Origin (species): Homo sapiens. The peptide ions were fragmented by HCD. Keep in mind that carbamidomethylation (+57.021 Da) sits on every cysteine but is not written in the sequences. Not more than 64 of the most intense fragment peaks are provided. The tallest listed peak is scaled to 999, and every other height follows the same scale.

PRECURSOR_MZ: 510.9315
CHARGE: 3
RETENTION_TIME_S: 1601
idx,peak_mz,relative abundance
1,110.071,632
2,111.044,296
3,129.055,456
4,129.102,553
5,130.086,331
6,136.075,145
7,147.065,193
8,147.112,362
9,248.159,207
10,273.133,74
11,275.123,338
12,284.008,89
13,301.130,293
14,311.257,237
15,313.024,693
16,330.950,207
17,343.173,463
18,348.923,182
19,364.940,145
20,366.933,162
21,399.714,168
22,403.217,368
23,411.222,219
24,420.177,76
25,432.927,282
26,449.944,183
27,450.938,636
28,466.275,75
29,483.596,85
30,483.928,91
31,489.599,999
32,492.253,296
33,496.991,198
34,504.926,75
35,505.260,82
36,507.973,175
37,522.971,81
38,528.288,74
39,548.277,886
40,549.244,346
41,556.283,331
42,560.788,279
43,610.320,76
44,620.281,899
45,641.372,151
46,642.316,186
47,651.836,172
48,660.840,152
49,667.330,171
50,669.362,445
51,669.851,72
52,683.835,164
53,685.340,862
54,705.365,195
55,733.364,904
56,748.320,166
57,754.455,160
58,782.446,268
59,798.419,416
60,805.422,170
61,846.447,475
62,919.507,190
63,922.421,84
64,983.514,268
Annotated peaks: 110.07: imm(H), 129.10: y1-H2O+, 130.09: y1-NH3+, 136.08: imm(Y), 147.11: y1+, 248.16: y2+, 273.13: internal HY-CO, 275.12: b5++, 301.13: internal HY, 343.17: y5++, 399.71: y6++, 411.22: y3+, 489.60: p-CH4SO+++, 492.25: b9++, 504.93: p-H2O+++, 505.26: p-NH3+++, 548.28: y4+, 549.24: b5+, 556.28: b6-CH4SO+, 560.79: b10++, 620.28: b6+, 642.32: b11++, 667.33: y5-H2O+, 669.36: b7-CH4SO+, 683.84: b12-H2O++, 685.34: y5+, 705.37: a7+, 733.36: b7+, 782.45: b8-CH4SO+, 798.42: y6+, 846.45: b8+, 919.51: b9-CH4SO+, 983.51: b9+
ID: RM[Oxidation]SSAALIHHYTK
Probability: 99%
Modified residues: oxidation on M2
Share of listed intensity explained: 67%
Cleavages seen: 8 of 12
From protein: 4-hydroxy-2-oxoglutarate aldolase, mitochondrial (HOGA1, Q86XE5)
Order not fixed by the main ion series: R1-A5